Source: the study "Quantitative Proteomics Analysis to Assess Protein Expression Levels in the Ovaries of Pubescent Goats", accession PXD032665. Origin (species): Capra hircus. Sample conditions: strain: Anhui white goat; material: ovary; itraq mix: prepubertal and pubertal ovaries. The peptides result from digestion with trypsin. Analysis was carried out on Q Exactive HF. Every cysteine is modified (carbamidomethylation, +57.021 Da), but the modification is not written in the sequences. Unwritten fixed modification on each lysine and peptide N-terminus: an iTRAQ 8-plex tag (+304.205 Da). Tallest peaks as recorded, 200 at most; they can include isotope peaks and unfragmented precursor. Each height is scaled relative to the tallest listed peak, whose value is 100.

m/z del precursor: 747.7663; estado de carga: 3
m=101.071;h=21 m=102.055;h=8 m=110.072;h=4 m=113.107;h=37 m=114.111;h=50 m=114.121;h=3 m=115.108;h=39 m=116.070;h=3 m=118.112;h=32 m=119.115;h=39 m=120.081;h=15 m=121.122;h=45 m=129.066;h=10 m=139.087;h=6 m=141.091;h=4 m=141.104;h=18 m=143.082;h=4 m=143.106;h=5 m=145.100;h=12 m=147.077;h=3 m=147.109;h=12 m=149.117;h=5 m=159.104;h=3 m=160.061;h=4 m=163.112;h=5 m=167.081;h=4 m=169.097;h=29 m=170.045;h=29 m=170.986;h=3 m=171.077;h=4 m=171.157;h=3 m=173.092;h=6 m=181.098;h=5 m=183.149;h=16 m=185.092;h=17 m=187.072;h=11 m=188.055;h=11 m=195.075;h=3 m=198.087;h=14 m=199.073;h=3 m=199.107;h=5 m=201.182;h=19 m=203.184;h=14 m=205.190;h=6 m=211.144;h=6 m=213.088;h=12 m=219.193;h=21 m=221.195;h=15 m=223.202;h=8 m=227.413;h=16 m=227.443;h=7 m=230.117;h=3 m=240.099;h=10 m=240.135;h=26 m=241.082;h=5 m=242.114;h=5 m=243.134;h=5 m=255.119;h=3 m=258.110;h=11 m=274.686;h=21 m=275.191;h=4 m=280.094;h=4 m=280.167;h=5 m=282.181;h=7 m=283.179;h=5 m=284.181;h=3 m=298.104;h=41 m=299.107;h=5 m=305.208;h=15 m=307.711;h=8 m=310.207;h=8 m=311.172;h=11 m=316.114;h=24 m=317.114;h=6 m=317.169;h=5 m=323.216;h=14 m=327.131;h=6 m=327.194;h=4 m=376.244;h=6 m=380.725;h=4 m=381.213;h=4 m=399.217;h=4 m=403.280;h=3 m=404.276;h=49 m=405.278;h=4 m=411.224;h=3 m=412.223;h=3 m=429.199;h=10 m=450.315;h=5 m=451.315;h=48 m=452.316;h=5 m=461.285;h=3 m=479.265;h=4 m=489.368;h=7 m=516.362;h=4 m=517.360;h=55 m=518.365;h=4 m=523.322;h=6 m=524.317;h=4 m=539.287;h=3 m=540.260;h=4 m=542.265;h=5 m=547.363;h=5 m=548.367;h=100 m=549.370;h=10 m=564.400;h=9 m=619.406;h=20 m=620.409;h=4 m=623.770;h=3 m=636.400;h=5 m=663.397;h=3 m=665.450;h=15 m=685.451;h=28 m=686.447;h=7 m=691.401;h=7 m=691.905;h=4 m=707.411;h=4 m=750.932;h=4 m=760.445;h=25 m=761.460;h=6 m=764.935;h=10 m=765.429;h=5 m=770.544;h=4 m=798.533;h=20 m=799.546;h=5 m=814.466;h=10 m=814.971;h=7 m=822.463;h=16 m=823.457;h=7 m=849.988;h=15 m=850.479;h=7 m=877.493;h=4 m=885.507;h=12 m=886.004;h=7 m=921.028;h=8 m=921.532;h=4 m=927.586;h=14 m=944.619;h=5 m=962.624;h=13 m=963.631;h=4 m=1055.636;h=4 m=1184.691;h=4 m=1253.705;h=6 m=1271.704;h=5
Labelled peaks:
451.315,y1
548.367,y2
274.686,y2^2+
663.397,y3
760.445,y4
380.725,y4^2+
404.276,b1
517.360,b2
685.451,b4
798.533,b5
927.586,b6
1055.636,b7
1184.691,b8
1271.704,b9
1253.705,b9-18
489.368,a2
770.544,a5
282.181,int. LPA
411.224,int. PALE
101.071,Q immonium
102.055,E immonium
305.208,tag ion
113.107,tag reporter
114.111,tag reporter
114.121,tag reporter
115.108,tag reporter
118.112,tag reporter
119.115,tag reporter
121.122,tag reporter
275.191,y2^2+ iso1
405.278,b1 iso1
452.316,y1 iso1
518.365,b2 iso1
549.370,y2 iso1
Peptide: VLPALEQESPIPDPK
Match confidence: 0.99
Mods: only the fixed ones; Molecular formula: C88[13C]14H169N23[15N]2O30; Calculated mass: 2240.2878 Da; Explained intensity: 44%; Bond coverage: 12 of 14; Measured neutral mass: 2240.277 Da